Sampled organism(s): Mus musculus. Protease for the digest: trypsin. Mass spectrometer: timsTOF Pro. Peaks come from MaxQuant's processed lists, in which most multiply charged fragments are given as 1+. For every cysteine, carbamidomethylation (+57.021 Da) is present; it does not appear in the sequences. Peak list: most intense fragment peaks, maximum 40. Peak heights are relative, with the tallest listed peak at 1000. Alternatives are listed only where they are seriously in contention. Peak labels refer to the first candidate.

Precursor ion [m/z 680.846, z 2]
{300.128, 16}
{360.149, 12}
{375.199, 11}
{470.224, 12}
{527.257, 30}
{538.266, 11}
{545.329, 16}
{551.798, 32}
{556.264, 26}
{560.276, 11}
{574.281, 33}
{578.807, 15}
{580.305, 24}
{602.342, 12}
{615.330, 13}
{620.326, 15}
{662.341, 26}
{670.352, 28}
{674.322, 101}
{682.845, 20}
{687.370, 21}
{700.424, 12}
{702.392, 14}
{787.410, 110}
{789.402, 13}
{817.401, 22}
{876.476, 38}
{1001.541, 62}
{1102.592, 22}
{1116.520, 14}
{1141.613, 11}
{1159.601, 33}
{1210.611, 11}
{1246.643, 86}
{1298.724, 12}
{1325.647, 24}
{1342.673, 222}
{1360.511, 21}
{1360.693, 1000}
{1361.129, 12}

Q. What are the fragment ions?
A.
300.13 y3 +SGH
527.26 y5 +NI
674.32 y6 +F
787.41 y7 +L
1001.54 y8 +K(hib)
1102.59 y9 +T
551.80 y9++
1159.60 y10 +G
580.31 y10++
1246.64 y11 +S
360.15 b4
574.28 b5 +K(hib)
687.37 b6 +L
1141.61 y10-H2O
556.26 b5-H2O
670.35 b6-NH3
817.40 b7-NH3
1360.69 precursor
375.20 int(LFN)

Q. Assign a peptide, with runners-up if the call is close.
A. NSGTK(hib)LFNISGH
Assignment confidence: 90%
Runners-up: n/a

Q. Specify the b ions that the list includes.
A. b4, b5 and b6.

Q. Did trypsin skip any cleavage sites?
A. None.